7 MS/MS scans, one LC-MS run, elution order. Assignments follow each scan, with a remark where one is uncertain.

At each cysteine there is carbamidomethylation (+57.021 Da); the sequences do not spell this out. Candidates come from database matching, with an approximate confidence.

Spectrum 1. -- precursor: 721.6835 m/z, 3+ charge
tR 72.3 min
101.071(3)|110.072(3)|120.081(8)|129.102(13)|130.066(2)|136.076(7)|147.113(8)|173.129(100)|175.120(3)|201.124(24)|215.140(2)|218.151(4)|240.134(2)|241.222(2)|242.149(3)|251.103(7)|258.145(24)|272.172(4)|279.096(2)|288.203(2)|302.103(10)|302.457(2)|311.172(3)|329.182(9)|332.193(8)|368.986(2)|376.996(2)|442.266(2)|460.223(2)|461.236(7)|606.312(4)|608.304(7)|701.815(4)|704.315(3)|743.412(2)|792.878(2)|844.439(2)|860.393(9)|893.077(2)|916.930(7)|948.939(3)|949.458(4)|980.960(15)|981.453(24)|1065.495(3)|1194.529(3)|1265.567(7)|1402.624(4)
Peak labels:
147.113,y1
332.193,y3
461.236,y4
608.304,y5
1065.495,y10
1194.529,y11
1265.567,y12
1402.624,y13
701.815,y13^2+
860.393,y16^2+
916.930,y17^2+
980.960,y19^2+
201.124,b2
258.145,b3
329.182,b4
442.266,b5
129.102,y1-18
240.134,b3-18
311.172,b4-18
173.129,a2
242.149,internal LGA
101.071,imm. Q
110.072,imm. H
120.081,imm. F
981.453,y19^2+ 13C
Putative IDs: {"SLGALAM(ox)VHAEN(deam)GDAVFEGQK picked at isotope +2": "90%"}

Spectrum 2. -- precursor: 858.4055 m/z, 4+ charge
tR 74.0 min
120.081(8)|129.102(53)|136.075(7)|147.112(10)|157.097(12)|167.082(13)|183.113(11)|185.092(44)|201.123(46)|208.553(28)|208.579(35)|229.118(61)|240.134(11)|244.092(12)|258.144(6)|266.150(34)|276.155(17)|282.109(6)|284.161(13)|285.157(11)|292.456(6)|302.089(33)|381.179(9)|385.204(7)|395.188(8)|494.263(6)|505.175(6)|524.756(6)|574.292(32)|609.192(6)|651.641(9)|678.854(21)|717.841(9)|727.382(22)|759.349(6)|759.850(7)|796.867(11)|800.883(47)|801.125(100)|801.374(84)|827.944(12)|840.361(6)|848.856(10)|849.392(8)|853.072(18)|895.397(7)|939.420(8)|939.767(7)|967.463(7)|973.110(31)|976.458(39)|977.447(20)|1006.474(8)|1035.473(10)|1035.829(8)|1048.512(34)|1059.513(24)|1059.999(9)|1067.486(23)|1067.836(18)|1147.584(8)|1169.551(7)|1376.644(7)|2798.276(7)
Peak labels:
147.112,y1
276.155,y2
1048.512,y9
524.756,y9^2+
1147.584,y10
574.292,y10^2+
1376.644,y12
976.458,y17^2+
1169.551,y20^2+
939.420,y24^3+
973.110,y25^3+
1067.486,y28^3+
229.118,b2
129.102,y1-18
258.144,y2-18
967.463,y17-18^2+
2798.276,y24-18
395.188,b4-18
494.263,b5-18
201.123,a2
266.150,internal PSV-18
284.161,internal PSV
136.075,imm. Y
Putative IDs: {"IDPSVTMM(ox)TVEEKPDVTYNDVGGCKEQIEK picked at isotope +2": "45%", "IDPSVTM(ox)MTVEEKPDVTYNDVGGCKEQIEK picked at isotope +2": "45%"}
The fragments leave the site open.
Organism: Arabidopsis thaliana

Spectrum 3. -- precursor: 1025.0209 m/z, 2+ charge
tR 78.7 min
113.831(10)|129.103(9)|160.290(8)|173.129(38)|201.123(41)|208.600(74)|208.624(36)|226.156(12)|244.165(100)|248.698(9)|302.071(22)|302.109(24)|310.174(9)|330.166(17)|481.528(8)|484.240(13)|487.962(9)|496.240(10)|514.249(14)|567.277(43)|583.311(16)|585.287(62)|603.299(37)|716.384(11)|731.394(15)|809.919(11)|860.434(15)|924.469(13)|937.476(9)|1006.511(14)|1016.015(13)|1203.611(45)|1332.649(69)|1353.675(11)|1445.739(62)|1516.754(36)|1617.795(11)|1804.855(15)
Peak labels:
244.165,y2
731.394,y6
860.434,y7
1203.611,y10
1332.649,y11
1516.754,y13
924.469,y16^2+
201.123,b2
330.166,b3
603.299,b6
716.384,b7
1445.739,b13
1804.855,b16
129.103,y1-18
226.156,y2-18
484.240,y4-18
514.249,b5-18
585.287,b6-18
173.129,a2
1016.015,precursor-17^2+
Putative IDs: {"SLETTAIETELEKTEEPK picked at isotope +1": "99%"}

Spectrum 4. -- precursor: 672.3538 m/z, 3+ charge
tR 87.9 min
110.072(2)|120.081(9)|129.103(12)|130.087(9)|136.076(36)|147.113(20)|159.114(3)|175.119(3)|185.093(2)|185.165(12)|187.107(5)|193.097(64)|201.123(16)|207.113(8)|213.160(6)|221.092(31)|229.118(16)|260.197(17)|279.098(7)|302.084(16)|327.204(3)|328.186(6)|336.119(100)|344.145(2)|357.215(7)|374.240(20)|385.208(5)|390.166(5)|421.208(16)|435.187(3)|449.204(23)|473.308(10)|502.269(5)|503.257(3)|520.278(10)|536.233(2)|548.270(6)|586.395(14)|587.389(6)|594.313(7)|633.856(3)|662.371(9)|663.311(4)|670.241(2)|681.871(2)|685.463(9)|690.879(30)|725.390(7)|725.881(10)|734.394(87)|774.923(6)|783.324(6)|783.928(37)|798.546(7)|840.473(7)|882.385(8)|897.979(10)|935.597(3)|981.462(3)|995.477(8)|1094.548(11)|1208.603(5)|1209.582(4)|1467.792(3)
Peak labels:
147.113,y1
260.197,y2
374.240,y3
473.308,y4
586.395,y5
685.463,y6
798.546,y7
935.597,y8
633.856,y11^2+
662.371,y12^2+
690.879,y13^2+
1467.792,y14
734.394,y14^2+
783.928,y15^2+
840.473,y16^2+
897.979,y17^2+
221.092,b2
336.119,b3
449.204,b4
548.270,b5
129.103,y1-18
130.087,y1-17
357.215,y3-17
681.871,y13-18^2+
725.390,y14-18^2+
725.881,y14-17^2+
774.923,y15-18^2+
193.097,a2
421.208,a4
520.278,a5
159.114,internal VS-28
185.165,internal LV-28
187.107,internal VS
201.123,internal DL-28
213.160,internal LV
229.118,internal DL
279.098,internal YD
327.204,internal LVN
328.186,internal DLV
110.072,imm. H
136.076,imm. Y
Putative IDs: {"GYDLVSGGTDN(deam)HLVLVNLK": "95%"}

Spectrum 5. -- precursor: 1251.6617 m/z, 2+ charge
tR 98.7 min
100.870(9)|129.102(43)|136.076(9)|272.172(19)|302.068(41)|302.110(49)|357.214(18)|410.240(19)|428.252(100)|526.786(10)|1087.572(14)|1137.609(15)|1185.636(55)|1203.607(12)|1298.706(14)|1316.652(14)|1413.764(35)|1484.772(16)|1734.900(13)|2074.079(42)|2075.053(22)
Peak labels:
1185.636,y11
1298.706,y12
1413.764,y13
1484.772,y14
1734.900,y16
2074.079,y19
357.214,b3
428.252,b4
1203.607,b11
1316.652,b12
129.102,y1-18
410.240,b4-18
136.076,imm. Y
Putative IDs: {"VEKAPLESYADIGGLEAQIQEIK picked at isotope +1": "90%"}

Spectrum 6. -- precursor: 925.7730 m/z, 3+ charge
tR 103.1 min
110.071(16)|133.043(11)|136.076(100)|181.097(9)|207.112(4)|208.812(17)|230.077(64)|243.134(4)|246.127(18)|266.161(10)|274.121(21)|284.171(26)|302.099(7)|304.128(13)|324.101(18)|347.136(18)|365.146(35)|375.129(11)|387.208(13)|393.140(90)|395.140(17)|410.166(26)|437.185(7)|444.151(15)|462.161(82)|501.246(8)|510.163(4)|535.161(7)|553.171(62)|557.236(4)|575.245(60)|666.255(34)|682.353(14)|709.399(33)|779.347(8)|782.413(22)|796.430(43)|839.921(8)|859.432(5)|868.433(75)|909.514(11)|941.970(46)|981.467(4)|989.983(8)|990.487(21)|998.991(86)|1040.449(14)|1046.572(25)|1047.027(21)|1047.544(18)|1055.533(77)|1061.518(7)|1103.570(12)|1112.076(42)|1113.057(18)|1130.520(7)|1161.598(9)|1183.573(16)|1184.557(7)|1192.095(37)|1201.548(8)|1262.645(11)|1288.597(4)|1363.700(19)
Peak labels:
284.171,y2
709.399,y7
796.430,y8
909.514,y9
1046.572,y10
1161.598,y11
1262.645,y12
1363.700,y13
682.353,y13^2+
782.413,y15^2+
839.921,y16^2+
868.433,y17^2+
941.970,y18^2+
998.991,y19^2+
1055.533,y20^2+
1112.076,y21^2+
1192.095,y22^2+
230.077,b2
393.140,b3
553.171,b4
666.255,b5
779.347,b6
1040.449,b8
266.161,y2-18
859.432,y17-18^2+
989.983,y19-18^2+
990.487,y19-17^2+
1047.027,y20-17^2+
1103.570,y21-17^2+
1183.573,y22-17^2+
375.129,b3-18
535.161,b4-18
365.146,a3
246.127,internal CL-28
274.121,internal CL
324.101,internal YC
387.208,internal CLL
395.140,internal AYC
437.185,internal YCL
501.246,internal CLLN
110.071,imm. H
133.043,imm. C(cam)
136.076,imm. Y
Putative IDs: {"(carb)-DAYCLLNFGDSITTDHISPAGSIHK": "60%"}

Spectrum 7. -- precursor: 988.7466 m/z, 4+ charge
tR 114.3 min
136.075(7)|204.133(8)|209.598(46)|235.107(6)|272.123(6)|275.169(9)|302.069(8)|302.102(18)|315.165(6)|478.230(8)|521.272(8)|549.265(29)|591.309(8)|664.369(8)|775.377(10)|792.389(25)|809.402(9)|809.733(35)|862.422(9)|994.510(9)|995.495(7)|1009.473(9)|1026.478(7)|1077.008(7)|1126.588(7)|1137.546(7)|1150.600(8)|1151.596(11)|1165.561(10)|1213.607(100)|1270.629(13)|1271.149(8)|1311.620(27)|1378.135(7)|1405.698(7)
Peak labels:
204.133,y2
275.169,y3
664.369,y6
994.510,y9
1150.600,y11
809.402,y23^3+
1405.698,y27^2+
235.107,b2
549.265,b5
792.389,b8
1026.478,b10
1311.620,b13
1213.607,b24^2+
775.377,b8-17
1009.473,b10-17
521.272,a5
272.123,internal GDV
315.165,internal TNV
136.075,imm. Y
809.733,y23^3+ 13C
1151.596,y11 13C
Putative IDs: {"FSTNVSGVYAIGDVIPGPMLAHKAEEDGVACVEFIAGK picked at isotope +3": "90%"}

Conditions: The sample is from Arabidopsis thaliana. Sample conditions: strain: Columbia-0; genotype: wild type. The digest was prepared with trypsin. Mass spectrometer Q Exactive HF, fragmentation HCD.